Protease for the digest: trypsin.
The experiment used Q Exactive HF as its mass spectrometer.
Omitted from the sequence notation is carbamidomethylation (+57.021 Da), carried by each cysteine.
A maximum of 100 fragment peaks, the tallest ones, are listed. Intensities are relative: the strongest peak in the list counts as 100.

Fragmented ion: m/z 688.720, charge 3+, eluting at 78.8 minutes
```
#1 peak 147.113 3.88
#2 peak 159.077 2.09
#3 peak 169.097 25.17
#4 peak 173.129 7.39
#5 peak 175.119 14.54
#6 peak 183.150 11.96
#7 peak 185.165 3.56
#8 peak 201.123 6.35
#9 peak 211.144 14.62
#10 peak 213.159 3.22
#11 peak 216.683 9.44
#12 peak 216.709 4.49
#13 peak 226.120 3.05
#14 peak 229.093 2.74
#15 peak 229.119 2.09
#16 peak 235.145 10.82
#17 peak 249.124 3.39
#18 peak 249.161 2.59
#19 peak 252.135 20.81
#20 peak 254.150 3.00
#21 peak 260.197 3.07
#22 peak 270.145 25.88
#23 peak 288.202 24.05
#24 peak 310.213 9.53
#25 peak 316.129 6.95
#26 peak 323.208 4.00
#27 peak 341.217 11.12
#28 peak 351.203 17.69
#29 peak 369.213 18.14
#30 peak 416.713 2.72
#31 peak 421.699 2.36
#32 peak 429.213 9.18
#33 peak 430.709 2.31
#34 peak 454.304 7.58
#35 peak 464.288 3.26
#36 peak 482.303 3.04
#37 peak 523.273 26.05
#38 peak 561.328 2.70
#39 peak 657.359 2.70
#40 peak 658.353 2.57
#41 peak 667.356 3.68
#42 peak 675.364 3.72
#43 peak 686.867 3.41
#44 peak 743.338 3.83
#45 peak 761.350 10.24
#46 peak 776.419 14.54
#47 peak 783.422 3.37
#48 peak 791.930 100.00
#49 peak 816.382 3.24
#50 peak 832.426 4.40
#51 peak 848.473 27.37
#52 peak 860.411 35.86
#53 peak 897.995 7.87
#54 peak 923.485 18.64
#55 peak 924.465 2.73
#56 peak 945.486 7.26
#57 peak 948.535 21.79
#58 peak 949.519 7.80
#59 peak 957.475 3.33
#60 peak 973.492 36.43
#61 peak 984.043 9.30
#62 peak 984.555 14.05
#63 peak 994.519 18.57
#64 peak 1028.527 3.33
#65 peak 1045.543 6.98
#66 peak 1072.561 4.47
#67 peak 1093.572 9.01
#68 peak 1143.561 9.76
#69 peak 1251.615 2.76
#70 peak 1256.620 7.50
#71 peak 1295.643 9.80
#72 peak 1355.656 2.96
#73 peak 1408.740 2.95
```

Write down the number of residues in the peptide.
Residue count: 19.

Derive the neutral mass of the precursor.
It comes to 2063.138 Da, via (m/z − 1.00728) × 3.

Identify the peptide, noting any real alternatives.
* PATVLPLVIDAGTNREELR (confidence 0.99)

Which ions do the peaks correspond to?
| m/z | ion |
|---|---|
| 159.08 | GT internal |
| 169.10 | b2 |
| 173.13 | TV-28 internal |
| 175.12 | y1 |
| 183.15 | LP-28 internal |
| 185.17 | VL-28 internal |
| 201.12 | TV internal |
| 211.14 | LP internal |
| 213.16 | VL internal |
| 229.12 | ID internal |
| 252.14 | b3-18 |
| 270.15 | b3 |
| 288.20 | y2 |
| 310.21 | VLP internal |
| 341.22 | a4 |
| 351.20 | b4-18 |
| 369.21 | b4 |
| 464.29 | b5-18 |
| 523.27 | y9^2 |
| 686.87 | y12^2 |
| 783.42 | y14-17^2 |
| 791.93 | y14^2 |
| 848.47 | y15^2 |
| 948.54 | y17^2 |
| 957.48 | y8-17 |
| 984.04 | y18^2 |
| 1045.54 | y9 |
| 1256.62 | y11-17 |

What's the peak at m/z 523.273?
The peak at m/z 523.273 is y9^2: the last 9 residues (AGTNREELR), charge 2+.